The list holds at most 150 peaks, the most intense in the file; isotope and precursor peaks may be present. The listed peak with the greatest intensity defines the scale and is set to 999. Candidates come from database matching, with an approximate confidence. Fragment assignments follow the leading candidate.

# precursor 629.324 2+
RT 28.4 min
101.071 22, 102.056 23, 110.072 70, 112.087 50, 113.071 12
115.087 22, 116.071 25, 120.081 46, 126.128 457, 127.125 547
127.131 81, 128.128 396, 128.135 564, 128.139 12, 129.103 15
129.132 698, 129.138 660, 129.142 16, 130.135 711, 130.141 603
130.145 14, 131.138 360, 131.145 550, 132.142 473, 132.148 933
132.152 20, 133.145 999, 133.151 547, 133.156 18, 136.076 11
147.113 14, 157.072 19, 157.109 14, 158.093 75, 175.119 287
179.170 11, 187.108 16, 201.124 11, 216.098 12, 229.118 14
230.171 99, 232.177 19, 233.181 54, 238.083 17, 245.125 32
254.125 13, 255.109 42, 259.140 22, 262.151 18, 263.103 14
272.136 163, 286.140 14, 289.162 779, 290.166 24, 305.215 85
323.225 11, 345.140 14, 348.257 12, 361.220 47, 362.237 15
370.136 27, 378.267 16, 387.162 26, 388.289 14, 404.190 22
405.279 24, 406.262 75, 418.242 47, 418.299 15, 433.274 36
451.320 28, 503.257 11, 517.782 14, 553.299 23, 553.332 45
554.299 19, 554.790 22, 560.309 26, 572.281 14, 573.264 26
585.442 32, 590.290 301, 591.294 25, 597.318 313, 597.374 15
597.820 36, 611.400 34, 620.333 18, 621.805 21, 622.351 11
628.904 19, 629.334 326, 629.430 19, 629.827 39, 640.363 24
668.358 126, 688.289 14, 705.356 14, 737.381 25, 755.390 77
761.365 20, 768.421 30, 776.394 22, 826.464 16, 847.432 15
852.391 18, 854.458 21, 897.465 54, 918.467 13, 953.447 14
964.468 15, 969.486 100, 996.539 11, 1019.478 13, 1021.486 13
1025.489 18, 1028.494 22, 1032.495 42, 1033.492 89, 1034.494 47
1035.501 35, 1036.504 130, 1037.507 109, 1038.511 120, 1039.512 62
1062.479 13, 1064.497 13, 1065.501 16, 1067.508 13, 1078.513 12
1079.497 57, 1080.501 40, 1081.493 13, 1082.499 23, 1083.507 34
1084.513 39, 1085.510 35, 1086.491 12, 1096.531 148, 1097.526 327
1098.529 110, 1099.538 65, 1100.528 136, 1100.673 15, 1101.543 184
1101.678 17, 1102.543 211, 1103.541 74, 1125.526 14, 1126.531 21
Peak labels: 175.119 -> y1 | 289.162 -> y2 | 404.190 -> y3 | 503.257 -> y4 | 590.290 -> y5 | 852.391 -> y7 | 406.262 -> b1 | 553.332 -> b2 | 668.358 -> b3 | 755.390 -> b4 | 854.458 -> b5 | 969.486 -> b6 | 157.109 -> y1-18 | 158.093 -> y1-17 | 272.136 -> y2-17 | 387.162 -> y3-17 | 572.281 -> y5-18 | 573.264 -> y5-17 | 688.289 -> y6-17 | 737.381 -> b4-18 | 378.267 -> a1 | 640.363 -> a3 | 826.464 -> a5 | 187.108 -> int(SV) | 263.103 -> int(FD) | 112.087 -> imm R-17 | 120.081 -> imm F | 305.215 -> cleaved tag | 126.128 -> reporter ion | 127.125 -> reporter ion | 127.131 -> reporter ion | 128.128 -> reporter ion | 128.135 -> reporter ion | 128.139 -> reporter ion | 129.132 -> reporter ion | 129.138 -> reporter ion | 129.142 -> reporter ion | 130.135 -> reporter ion | 130.141 -> reporter ion | 130.145 -> reporter ion | 131.138 -> reporter ion | 131.145 -> reporter ion | 132.142 -> reporter ion | 132.148 -> reporter ion | 132.152 -> reporter ion | 133.145 -> reporter ion | 133.151 -> reporter ion | 133.156 -> reporter ion | 290.166 -> y2 M+1 | 591.294 -> y5 M+1
Proposed peptide: [+304.2071]-TFDSVDNR
Match confidence: secure, 99%
Formula: C47[13C]7H85N13[15N]2O19 | Theoretical neutral mass: 1256.6322 Da | Cleavages seen: 7 of 7 | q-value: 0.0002 | Protein: Protein capicua homolog (CIC, Q96RK0) | Protein's organism: Homo sapiens | Stretches of unproven order: none

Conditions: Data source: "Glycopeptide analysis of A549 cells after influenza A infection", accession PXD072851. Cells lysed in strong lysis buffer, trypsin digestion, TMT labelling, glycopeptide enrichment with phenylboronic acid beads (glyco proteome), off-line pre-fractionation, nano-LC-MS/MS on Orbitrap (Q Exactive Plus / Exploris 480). Conditions of this sample: organism: Homo sapiens; influenza A virus; strain: A549; material: cells; fraction: F13. Cleavage enzyme: trypsin. Fragmentation used: HCD.